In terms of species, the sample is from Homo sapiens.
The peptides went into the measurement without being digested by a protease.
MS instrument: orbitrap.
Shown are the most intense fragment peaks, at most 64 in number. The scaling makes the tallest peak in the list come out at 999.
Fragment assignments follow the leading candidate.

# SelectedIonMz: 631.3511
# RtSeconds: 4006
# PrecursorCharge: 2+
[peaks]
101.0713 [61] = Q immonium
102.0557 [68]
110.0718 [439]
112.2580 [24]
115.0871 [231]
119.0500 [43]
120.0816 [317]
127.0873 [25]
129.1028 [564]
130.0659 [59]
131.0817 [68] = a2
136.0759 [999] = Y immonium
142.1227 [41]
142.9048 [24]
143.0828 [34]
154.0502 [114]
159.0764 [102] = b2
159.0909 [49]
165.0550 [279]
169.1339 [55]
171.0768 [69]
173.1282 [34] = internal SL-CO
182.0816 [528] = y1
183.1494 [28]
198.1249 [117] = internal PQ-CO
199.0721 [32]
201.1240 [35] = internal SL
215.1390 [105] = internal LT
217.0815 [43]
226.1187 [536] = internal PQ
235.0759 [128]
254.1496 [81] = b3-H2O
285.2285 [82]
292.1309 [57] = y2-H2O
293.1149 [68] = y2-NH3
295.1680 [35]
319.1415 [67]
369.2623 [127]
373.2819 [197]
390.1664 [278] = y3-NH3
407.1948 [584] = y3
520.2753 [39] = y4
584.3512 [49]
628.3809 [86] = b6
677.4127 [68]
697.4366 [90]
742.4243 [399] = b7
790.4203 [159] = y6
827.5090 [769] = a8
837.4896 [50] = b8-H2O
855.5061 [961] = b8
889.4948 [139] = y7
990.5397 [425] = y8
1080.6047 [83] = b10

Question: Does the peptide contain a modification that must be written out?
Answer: No reportable modification.

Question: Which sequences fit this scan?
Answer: ASLTVRNLPQY
Match confidence: 0.99

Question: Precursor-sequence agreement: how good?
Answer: By calculation the m/z is 631.3486, which means an error of +4.0 ppm.